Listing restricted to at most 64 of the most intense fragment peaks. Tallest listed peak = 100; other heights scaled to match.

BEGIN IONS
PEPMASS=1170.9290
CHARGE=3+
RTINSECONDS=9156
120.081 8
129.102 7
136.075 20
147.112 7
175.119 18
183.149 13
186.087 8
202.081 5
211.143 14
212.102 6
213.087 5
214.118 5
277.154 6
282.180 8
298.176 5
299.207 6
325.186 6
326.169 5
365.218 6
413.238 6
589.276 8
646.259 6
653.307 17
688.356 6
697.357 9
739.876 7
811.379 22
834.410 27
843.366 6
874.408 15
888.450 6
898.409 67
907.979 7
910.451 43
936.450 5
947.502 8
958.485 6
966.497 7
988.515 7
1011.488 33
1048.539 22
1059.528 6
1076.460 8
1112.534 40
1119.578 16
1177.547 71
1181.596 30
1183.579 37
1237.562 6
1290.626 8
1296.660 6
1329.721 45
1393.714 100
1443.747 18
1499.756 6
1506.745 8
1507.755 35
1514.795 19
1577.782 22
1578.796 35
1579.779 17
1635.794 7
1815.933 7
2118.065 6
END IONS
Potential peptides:
1. GVGLYEPIHGSAPDIAGQGIANPLATISSASM[Oxidation]MLR - 55%
2. GVGLYEPIHGSAPDIAGQGIANPLATISSASMM[Oxidation]LR - 45%
Neutral mass: 3509.765 Da
Annotated peaks (first sequence): 175.119 -> y1, 653.307 -> y5, 811.379 -> y7, 898.409 -> y8, 1011.488 -> y9, 1112.534 -> y10, 1183.579 -> y11, 1296.660 -> y12, 1393.714 -> y13, 697.357 -> y13++, 1507.755 -> y14, 1578.796 -> y15, 214.118 -> b3, 966.497 -> b9, 1181.596 -> b12, 1506.745 -> b15, 1577.782 -> b16, 910.451 -> b19++, 2118.065 -> b22, 1059.528 -> b22++, 834.410 -> y8-CH4SO, 1048.539 -> y10-CH4SO, 1119.578 -> y11-CH4SO, 1329.721 -> y13-CH4SO, 688.356 -> y13-H2O++, 1514.795 -> y15-CH4SO, 958.485 -> b20-NH3++, 129.102 -> a2, 183.149 -> internal PI-CO, 186.087 -> internal GQ, 211.143 -> internal PI, 212.102 -> internal NP, 213.087 -> internal PD, 277.154 -> internal LY, 282.180 -> internal PLA, 325.186 -> internal NPL, 326.169 -> internal PDI, 136.075 -> imm. Y

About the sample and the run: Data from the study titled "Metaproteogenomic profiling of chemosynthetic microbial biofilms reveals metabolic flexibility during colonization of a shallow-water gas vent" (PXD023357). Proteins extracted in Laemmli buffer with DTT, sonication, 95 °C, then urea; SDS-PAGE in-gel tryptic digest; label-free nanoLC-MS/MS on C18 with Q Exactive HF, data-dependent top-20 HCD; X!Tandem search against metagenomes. Recorded for this sample: organism: microbial mat metagenome (Epsilon- and Gammaproteobacteria); material: filamentous microbial biofilm; setting: shallow-water marine gas vent, about 3 m depth; extract: total protein, Laemmli buffer and urea, in-gel trypsin digest; method: label-free nanoLC-MS/MS, C18, Q Exactive HF, data-dependent acquisition. Protein cleavage by trypsin.